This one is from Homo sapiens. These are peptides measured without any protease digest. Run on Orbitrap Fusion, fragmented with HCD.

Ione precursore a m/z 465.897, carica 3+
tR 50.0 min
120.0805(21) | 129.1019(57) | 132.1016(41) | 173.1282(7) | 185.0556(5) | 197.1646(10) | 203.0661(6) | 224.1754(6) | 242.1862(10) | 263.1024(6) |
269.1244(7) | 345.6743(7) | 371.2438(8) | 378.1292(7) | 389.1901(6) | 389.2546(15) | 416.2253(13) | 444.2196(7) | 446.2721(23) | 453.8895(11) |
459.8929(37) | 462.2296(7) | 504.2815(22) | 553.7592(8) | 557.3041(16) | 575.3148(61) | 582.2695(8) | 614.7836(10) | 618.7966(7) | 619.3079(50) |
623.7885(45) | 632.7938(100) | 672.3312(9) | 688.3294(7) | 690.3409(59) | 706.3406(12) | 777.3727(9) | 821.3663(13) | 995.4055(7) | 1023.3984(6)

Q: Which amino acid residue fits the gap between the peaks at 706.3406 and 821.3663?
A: Difference 115.0257, in line with aspartate (D) (residue mass 115.0269).

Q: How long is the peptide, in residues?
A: Peptide length = 12 residues.

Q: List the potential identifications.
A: KLFDDSDERGTL
P(correct): 0.99
Other possibilities: none

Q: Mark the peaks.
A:
  632.7938 b11++
  575.3148 y5
  690.3409 y6
  619.3079 b5
  623.7885 b11-H2O++
  132.1016 y1
  459.8929 precursor-H2O+++
  446.2721 y4
  504.2815 b4
  120.0805 imm(F)
  557.3041 y5-H2O
  389.2546 b3
  821.3663 b7
  706.3406 b6
  242.1862 b2
  777.3727 y7
  672.3312 y6-H2O
  553.7592 b9++
  582.2695 b10++
  371.2438 b3-H2O
  345.6743 y6++
  688.3294 b6-H2O
  378.1292 internal FDD
  444.2196 internal ERGT
  224.1754 b2-H2O
  203.0661 internal DS
  263.1024 internal FD
  389.1901 y7++
  185.0556 internal DS-H2O

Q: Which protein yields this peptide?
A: 17S U2 SnRNP complex component HTATSF1 (HTATSF1, O43719), residues 716 to 727.